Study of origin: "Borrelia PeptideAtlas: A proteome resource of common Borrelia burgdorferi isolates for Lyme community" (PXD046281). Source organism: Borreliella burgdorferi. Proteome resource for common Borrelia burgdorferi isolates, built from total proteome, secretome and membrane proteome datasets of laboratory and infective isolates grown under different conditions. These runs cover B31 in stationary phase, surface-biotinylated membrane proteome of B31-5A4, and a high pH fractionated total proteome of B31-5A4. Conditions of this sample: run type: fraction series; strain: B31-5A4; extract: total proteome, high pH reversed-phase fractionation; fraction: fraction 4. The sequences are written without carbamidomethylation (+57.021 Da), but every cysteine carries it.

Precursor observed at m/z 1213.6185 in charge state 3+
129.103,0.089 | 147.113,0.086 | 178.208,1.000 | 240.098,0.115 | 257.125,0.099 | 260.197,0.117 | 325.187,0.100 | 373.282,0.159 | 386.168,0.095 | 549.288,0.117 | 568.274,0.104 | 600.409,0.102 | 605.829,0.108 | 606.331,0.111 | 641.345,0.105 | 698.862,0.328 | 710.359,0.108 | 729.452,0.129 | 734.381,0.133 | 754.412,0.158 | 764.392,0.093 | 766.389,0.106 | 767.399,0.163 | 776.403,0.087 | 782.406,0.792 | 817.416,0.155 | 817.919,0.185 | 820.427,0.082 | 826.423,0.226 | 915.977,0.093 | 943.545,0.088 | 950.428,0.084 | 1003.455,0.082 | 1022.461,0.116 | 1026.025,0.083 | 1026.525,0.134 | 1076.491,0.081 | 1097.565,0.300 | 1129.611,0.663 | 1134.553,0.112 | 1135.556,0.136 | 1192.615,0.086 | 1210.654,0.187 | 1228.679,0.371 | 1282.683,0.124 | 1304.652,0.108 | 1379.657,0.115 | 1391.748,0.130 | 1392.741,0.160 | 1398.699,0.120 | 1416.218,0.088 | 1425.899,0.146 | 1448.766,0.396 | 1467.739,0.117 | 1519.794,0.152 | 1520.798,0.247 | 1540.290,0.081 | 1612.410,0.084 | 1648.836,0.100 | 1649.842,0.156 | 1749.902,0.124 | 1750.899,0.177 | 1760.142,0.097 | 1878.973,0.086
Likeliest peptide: no confident match
Measured neutral mass: 3637.834 Da